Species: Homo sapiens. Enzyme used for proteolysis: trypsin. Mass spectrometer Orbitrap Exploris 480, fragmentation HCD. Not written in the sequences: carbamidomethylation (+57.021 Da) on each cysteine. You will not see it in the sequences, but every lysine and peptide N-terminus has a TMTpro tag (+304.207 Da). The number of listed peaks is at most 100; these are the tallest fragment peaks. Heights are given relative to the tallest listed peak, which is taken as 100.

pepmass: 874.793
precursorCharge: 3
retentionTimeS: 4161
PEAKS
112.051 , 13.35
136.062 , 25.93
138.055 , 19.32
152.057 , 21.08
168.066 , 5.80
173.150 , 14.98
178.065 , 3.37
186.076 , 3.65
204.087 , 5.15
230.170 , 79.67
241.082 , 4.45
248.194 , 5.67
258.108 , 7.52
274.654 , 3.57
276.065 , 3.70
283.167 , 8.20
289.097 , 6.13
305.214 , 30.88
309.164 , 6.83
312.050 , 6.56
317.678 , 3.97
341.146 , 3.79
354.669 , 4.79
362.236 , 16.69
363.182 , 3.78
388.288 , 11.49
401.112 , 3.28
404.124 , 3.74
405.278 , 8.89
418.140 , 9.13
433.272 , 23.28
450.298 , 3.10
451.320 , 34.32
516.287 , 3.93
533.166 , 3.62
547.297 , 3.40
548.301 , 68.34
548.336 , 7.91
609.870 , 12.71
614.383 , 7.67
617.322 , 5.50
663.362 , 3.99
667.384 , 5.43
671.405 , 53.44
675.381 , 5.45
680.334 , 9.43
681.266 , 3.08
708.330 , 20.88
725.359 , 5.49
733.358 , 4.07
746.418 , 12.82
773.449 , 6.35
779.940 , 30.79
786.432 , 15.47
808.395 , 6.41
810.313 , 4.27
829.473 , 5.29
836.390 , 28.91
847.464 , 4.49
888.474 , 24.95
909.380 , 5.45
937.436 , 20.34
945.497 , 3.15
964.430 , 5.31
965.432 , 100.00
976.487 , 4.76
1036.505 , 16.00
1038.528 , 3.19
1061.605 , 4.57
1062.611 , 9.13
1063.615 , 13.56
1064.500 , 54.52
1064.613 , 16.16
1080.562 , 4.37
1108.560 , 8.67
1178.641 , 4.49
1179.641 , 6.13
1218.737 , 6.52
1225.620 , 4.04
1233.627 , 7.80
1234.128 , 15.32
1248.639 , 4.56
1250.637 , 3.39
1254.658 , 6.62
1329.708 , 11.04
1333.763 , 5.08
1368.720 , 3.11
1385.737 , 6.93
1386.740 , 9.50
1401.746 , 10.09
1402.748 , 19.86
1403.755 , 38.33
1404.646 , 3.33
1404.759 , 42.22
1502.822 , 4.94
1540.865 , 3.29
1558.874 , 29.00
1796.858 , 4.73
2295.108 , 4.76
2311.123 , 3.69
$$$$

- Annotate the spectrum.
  {"451.32": "y1", "614.38": "y2", "671.41": "y3", "786.43": "y4", "1218.74": "y5", "609.87": "y5++", "1333.76": "y6", "667.38": "y6++", "1558.87": "y8", "779.94": "y8++", "829.47": "y9++", "362.24": "b1", "433.27": "b2", "548.30": "b3", "708.33": "b4", "836.39": "b5", "965.43": "b6", "1064.50": "b7", "1404.65": "b10", "976.49": "b12++", "1540.87": "y8-H2O", "405.28": "a2", "680.33": "a4", "808.40": "a5", "937.44": "a6", "1036.51": "a7", "258.11": "int QE", "276.07": "int DC", "289.10": "int CQ", "341.15": "int PQD", "404.12": "int DCQ", "418.14": "int CQE", "533.17": "int DCQE", "548.34": "int DK", "663.36": "int DKD", "773.45": "int PQDK", "888.47": "int PQDKD", "945.50": "int PQDKDG", "305.21": "cleaved tag"}

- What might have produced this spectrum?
  - GADCQEVPQDKDGYK (0.99)

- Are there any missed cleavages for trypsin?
  Yes, 1: after K11.

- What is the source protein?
  Transcriptional regulator ATRX (ATRX, P46100), residues 602 to 616.

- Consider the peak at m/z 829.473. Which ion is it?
  It is y9++ at m/z 829.473: the last 9 residues (VPQDKDGYK), charge 2+.

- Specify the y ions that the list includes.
  y1, y2, y3, y4, y5, y6, y8 and y9.